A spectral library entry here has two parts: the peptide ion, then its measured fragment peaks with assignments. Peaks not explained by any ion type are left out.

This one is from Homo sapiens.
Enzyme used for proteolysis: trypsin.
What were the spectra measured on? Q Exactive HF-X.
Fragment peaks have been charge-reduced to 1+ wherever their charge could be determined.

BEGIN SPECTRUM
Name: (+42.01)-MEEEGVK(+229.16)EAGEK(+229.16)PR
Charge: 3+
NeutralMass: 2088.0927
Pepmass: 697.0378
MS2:
{102.05, 102} <Imm-E>; {104.05, 46} <Imm-M>; {146.06, 102} <a(1)>; {174.06, 112} <b(1)>; {175.12, 82} <y(1)>
{230.17, 220} <tag ion>; {255.15, 42} <y(2)-NH3>; {272.17, 71} <y(2)>; {303.10, 88} <b(2)>; {629.43, 72} <y(3)>
{815.50, 41} <y(5)>; {886.53, 158} <y(6)>; {1372.83, 89} <y(8)>; {1511.90, 28} <y(10)-NH3>; {1528.92, 236} <y(10)>
{1640.94, 28} <y(11)-NH3>; {1657.96, 143} <y(11)>; {1787.01, 64} <y(12)>; {1916.05, 92} <y(13)>; {2089.10, 1000} <prec>
END SPECTRUM
Confidence: high, 99%

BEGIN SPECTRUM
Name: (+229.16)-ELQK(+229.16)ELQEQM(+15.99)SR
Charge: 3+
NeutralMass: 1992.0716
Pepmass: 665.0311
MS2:
{158.09, 157} <y(1)-NH3>; {175.12, 760} <y(1)>; {230.17, 1000} <tag ion>; {245.12, 101} <y(2)-NH3>; {262.15, 103} <y(2)>
{359.21, 289} <b(1)>; {472.30, 116} <b(2)>; {473.25, 143} <y(4)-CH4SO>; {957.61, 146} <b(4)>; {1058.66, 137} <a(5)>
{1086.66, 532} <b(5)>; {1171.74, 116} <a(6)>; {1199.74, 303} <b(6)>; {1327.80, 407} <b(7)>; {1428.84, 105} <a(8)>
{1456.84, 508} <b(8)>; {1556.91, 219} <a(9)>; {1570.88, 212} <y(11)-CH4SO>; {1584.90, 319} <b(9)>; {1667.94, 134} <b(10)-CH4SO>
END SPECTRUM
Confidence: high, 99%